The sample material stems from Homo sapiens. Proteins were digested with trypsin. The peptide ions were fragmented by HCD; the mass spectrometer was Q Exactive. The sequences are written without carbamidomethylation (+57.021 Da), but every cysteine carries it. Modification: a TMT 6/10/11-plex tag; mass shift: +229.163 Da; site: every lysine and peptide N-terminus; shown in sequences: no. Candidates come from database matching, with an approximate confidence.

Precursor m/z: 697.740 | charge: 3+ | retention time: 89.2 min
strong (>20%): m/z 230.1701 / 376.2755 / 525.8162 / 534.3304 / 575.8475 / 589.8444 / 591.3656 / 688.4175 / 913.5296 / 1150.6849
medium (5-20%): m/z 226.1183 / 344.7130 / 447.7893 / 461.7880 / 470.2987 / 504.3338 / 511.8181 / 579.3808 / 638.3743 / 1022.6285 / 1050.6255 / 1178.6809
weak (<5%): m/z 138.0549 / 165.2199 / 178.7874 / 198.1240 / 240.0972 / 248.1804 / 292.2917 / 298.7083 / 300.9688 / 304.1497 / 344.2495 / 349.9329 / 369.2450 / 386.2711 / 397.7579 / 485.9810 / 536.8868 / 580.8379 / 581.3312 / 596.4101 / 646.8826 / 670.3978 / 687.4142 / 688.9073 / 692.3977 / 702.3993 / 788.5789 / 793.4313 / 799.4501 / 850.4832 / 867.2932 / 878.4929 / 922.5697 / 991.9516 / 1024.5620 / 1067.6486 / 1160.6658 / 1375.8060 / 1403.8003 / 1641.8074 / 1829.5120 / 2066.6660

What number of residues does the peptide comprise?
14 residues.

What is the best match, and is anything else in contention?
RPLPTQQQPQPSQK (confidence 99%)

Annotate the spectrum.
198.1240 internal QP-CO, 226.1183 internal QP, 230.1701 cleaved tag, 298.7083 b3(2+), 344.7130 y4(2+), 376.2755 y1, 386.2711 b1, 397.7579 b5(2+), 461.7880 b6(2+), 504.3338 y2, 525.8162 b7(2+), 579.3808 b3-NH3, 580.8379 b8-H2O(2+), 581.3312 b8-NH3(2+), 589.8444 b8(2+), 591.3656 y3, 596.4101 b3, 638.3743 b9(2+), 688.4175 y4, 702.3993 b10(2+), 799.4501 y5-NH3, 913.5296 y6, 922.5697 b6, 1022.6285 a7, 1024.5620 y7-NH3, 1050.6255 b7, 1150.6849 a8, 1160.6658 b8-H2O, 1178.6809 b8, 1375.8060 a10, 1403.8003 b10

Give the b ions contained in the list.
b1, b3, b5, b6, b7, b8, b9 and b10.

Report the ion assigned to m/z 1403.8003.
m/z 1403.8003 is assigned as b10, that is, the first 10 residues (RPLPTQQQPQ), charge 1+.

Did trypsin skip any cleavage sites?
Zero.

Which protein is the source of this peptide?
CXXC-type zinc finger protein 1 (CXXC1, Q9P0U4), residues 237 to 250.